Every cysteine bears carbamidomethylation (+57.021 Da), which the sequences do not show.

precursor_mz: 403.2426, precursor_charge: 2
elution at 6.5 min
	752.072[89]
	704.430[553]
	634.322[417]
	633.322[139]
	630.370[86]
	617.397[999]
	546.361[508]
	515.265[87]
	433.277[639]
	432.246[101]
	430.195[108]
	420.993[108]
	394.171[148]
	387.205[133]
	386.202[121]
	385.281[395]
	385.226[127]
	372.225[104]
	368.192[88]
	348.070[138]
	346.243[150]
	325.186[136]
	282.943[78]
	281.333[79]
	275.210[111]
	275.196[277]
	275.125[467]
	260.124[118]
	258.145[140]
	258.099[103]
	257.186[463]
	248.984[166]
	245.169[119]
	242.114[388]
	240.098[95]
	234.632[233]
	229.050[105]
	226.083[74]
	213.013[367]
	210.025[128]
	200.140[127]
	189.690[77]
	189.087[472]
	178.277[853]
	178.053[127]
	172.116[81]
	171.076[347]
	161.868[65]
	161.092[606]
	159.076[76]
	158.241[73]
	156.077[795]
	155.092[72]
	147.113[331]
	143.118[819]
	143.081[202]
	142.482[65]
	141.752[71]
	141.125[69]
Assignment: TSALSAKK [99%]
Theoretical neutral mass: 804.4705 Da; Error: +0.2 ppm; Bond coverage: 7 of 7; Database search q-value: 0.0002; Precursor neutral mass: 804.471 Da; Stretches of unproven order: none
Labelled peaks: y1 147.113; a2 161.092; b2-H2O 171.076; b2 189.087; b3-H2O 242.114; b3 260.124; y2 275.210; y3 346.243; y4 433.277; y5 546.361; y6 617.397; y7 704.430

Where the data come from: Organisms in this study: Homo sapiens and Mus musculus. Conditions of this sample: genotype: JMJD5 catalytically dead mutant. Digestion: trypsin. Fragmentation by HCD; spectra measured on Orbitrap Fusion Lumos.